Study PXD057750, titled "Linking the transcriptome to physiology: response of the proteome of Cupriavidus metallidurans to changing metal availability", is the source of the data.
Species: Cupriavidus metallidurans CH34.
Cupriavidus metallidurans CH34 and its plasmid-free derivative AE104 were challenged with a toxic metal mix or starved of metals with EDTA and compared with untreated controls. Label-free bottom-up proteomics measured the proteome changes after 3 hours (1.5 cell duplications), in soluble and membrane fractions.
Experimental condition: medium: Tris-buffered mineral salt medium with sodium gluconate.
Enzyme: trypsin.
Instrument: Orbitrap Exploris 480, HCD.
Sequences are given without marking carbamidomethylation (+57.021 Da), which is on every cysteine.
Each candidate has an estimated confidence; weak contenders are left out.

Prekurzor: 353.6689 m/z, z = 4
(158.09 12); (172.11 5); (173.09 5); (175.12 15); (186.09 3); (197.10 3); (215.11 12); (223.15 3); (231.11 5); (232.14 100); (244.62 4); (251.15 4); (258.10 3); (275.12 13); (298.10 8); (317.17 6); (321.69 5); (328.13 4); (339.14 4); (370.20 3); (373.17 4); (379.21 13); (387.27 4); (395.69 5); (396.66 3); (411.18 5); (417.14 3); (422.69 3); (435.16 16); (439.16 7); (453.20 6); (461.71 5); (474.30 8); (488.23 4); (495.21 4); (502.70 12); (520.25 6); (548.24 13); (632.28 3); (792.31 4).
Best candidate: ICHHIEDQFGR
Posterior probability: 0.99
Calculated mass: 1410.6463 Da
Matched intensity: 67%
Bonds covered: 7 of 10
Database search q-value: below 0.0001
Species: Cupriavidus metallidurans
Order not fixed by the main ion series: I1-H3, I5-E6
Fragment ions:
(158.09 12) y1-NH3; (172.11 5) ?; (173.09 5) ?; (175.12 15) y1; (186.09 3) ?; (197.10 3) ?; (215.11 12) y2-NH3; (223.15 3) int(HI-CO); (231.11 5) ?; (232.14 100) y2; (244.62 4) ?; (251.15 4) int(HI); (258.10 3) ?; (275.12 13) int(HH); (298.10 8) int(CH); (317.17 6) ?; (321.69 5) ?; (328.13 4) ?; (339.14 4) ?; (370.20 3) ?; (373.17 4) ?; (379.21 13) y3; (387.27 4) ?; (395.69 5) b6++; (396.66 3) ?; (411.18 5) b3; (417.14 3) ?; (422.69 3) ?; (435.16 16) int(CHH); (439.16 7) ?; (453.20 6) b7++; (461.71 5) ?; (474.30 8) ?; (488.23 4) ?; (495.21 4) ?; (502.70 12) ?; (520.25 6) a4; (548.24 13) b4; (632.28 3) ?; (792.31 4) ?.